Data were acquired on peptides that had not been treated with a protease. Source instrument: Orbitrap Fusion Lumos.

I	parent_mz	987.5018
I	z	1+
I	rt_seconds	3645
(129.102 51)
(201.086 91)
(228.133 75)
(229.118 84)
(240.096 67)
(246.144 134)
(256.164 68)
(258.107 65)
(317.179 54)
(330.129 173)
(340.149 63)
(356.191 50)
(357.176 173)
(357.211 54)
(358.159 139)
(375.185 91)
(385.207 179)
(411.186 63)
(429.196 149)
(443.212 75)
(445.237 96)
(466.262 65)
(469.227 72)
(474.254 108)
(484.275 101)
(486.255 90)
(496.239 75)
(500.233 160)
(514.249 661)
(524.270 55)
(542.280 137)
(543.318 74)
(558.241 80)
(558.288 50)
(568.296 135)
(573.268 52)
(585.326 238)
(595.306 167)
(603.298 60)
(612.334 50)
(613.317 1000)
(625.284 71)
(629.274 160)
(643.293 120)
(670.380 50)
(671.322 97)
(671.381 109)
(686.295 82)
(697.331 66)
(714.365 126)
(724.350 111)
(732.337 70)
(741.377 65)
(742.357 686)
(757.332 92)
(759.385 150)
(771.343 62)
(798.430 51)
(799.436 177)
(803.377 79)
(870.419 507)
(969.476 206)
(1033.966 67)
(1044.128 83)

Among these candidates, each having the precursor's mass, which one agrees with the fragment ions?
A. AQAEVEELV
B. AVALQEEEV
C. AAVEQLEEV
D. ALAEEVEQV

Option D, ALAEEVEQV. Tally of matched b and y ions: 2 for A, 3 for B, 3 for C and 12 for D.

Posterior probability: 0.99
Peak annotations: b(6) = 613.32; b(7) = 742.36; b(5) = 514.25; b(8) = 870.42; a(6) = 585.33; p-H2O = 969.48; b(4) = 385.21; y(3)-H2O = 357.18; int(AEE) = 330.13; b(6)-H2O = 595.31; int(AEEV) = 429.20; int(EEV) = 358.16; y(2) = 246.14; a(7) = 714.37; b(7)-H2O = 724.35; y(4) = 474.25; y(3) = 375.19; int(AE) = 201.09; a(5) = 486.26; int(EV) = 229.12; y(7) = 803.38; b(5)-H2O = 496.24; int(LAEE) = 443.21; y(2)-H2O = 228.13; y(6) = 732.34; b(3) = 256.16; int(EQ-H2O) = 240.10; int(EQ) = 258.11; int(EEV-H2O) = 340.15; y(5) = 603.30; a(4) = 357.21